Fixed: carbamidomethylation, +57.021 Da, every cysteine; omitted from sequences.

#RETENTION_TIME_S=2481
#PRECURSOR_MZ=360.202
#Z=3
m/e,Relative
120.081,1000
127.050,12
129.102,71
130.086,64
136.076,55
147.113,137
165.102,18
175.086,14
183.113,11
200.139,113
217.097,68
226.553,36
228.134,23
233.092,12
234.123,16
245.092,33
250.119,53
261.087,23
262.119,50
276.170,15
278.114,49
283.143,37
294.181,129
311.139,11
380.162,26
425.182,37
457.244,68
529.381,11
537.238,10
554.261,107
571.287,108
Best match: GDVDYLLRK, uncertain, 40%; else something unlisted, uncertain, 60%
Explained peaks: 129.10 = y1-H2O | 130.09 = y1-NH3 | 136.08 = immonium Y | 147.11 = y1 | 200.14 = y3-NH3++ | 529.38 = y4

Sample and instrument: Organism(s): Fervidobacterium pennivorans DSM 9078. Conditions of this sample: strain: DSM 9078; genome: CP003260. Digestion protease: trypsin. The instrument in this experiment was Orbitrap Exploris 480.